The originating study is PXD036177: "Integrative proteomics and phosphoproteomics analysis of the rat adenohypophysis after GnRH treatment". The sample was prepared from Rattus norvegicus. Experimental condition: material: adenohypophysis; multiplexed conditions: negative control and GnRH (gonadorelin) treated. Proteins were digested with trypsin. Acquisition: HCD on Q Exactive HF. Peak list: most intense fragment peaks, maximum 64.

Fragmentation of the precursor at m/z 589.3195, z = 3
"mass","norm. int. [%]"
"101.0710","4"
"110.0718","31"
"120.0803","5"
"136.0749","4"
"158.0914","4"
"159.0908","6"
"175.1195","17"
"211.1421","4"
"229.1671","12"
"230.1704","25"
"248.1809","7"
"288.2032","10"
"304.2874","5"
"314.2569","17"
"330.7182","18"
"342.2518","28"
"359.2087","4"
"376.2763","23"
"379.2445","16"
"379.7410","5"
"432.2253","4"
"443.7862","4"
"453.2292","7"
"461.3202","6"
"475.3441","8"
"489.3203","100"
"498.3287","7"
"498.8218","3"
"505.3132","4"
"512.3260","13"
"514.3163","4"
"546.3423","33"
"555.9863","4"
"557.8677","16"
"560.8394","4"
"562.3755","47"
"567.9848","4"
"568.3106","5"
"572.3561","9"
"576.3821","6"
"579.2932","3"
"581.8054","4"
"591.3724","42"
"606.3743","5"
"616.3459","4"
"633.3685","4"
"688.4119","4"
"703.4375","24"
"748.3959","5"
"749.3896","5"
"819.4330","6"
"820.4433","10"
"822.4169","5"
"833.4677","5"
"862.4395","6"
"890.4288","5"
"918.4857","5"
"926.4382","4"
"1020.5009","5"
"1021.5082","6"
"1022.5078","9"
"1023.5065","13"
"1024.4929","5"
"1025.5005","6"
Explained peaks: 110.07 [immonium H] | 120.08 [immonium F] | 230.17 [whole tag] | 376.28 [y1] | 432.23 [b2] | 475.34 [y2] | 567.98 [precursor-CH4SO^3] | 579.29 [b3] | 606.37 [y3] | 703.44 [y4] | 862.44 [b6-CH4SO] | 926.44 [b6]
Proposed peptides: {"(tmt)-SDFM(ox)ISHPMVK(tmt)": 0.90}
Modified residues: a TMT 6/10/11-plex tag on the N-terminus, oxidation on M4 and a TMT 6/10/11-plex tag on K11
Formula: C73[13C]8H130N16[15N]2O21S2
Calculated monoisotopic mass: 1764.9308 Da
Error: +3.3 ppm
Bonds covered: 7 of 10
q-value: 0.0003